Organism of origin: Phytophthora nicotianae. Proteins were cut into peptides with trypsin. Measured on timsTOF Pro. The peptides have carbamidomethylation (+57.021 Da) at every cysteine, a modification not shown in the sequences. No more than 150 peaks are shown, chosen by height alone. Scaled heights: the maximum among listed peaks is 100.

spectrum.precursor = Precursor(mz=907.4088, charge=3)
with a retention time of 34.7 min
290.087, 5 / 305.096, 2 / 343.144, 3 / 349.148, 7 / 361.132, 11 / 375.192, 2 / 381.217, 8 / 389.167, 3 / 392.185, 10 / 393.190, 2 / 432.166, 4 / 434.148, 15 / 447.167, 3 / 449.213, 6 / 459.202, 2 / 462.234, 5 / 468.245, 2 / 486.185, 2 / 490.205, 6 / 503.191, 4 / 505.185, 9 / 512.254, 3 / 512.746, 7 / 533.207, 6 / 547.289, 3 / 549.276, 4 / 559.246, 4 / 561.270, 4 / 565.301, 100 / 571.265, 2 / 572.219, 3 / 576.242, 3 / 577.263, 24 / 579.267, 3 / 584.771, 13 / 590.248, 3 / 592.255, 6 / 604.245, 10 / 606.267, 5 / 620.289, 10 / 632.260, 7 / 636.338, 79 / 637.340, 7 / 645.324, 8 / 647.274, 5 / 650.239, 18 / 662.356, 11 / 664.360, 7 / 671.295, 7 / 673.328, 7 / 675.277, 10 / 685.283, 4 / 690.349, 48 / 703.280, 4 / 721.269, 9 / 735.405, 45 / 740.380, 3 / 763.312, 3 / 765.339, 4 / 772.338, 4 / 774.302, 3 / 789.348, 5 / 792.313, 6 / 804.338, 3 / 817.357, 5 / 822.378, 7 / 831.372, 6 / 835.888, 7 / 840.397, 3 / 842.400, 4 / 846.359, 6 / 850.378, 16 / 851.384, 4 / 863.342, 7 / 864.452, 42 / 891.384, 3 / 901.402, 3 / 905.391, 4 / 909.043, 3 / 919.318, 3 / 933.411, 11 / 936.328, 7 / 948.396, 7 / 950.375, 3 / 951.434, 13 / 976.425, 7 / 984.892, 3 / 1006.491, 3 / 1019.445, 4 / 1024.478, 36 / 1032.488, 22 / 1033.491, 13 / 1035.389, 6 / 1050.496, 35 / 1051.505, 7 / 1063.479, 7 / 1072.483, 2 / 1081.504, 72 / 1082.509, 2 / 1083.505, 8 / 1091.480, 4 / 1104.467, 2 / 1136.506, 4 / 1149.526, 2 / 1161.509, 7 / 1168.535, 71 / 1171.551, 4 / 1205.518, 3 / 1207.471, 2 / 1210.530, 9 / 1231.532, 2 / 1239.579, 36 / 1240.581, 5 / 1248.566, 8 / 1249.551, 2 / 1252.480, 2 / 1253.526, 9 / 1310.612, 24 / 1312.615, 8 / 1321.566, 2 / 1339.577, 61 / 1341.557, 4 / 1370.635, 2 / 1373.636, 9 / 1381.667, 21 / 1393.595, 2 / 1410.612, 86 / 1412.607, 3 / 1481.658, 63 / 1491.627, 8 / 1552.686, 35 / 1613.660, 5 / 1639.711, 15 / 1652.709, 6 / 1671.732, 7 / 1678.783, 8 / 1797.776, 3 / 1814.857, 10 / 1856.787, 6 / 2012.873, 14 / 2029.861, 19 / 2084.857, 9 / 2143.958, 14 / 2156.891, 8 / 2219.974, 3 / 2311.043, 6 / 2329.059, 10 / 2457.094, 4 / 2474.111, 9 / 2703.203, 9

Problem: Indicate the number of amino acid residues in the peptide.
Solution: 25 residues in total.

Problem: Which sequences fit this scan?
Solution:
1. DLYGQICTVCEAAASGCEVAPSSFK, very strong

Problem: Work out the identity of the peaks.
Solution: y3 = 381.217, y4 = 468.245, y5 = 565.301, y6 = 636.338, y7 = 735.405, y8 = 864.452, y9 = 1024.478, y9++ = 512.746, y10 = 1081.504, y11 = 1168.535, y11++ = 584.771, y12 = 1239.579, y12++ = 620.289, y13 = 1310.612, y14 = 1381.667, y20 = 2143.958, y20++ = 1072.483, y21++ = 1136.506, y22 = 2329.059, y23+++ = 831.372, b3 = 392.185, b4 = 449.213, b5 = 577.263, b6 = 690.349, b7 = 850.378, b8 = 951.434, b9 = 1050.496, b10 = 1210.530, b11 = 1339.577, b12 = 1410.612, b13 = 1481.658, b14 = 1552.686, b15 = 1639.711, b17 = 1856.787, b19 = 2084.857, y5-H2O = 547.289, y9-H2O = 1006.491, y10-H2O = 1063.479, y16-H2O = 1652.709, y19-H2O = 2012.873, y22-H2O = 2311.043, y23-H2O = 2474.111, b5-H2O = 559.246, b6-NH3 = 673.328, b8-H2O = 933.411, b9-H2O = 1032.488, b11-H2O = 1321.566, b12-NH3 = 1393.595, a6 = 662.356, precursor-H2O+++ = 901.402, int. GQIC = 459.202, int. LYGQ = 462.234, b3 M+1 = 393.190, y6 M+1 = 637.340, b7 M+1 = 851.384, b9-H2O M+1 = 1033.491, b9 M+1 = 1051.505, y10 M+1 = 1082.509, y12 M+1 = 1240.581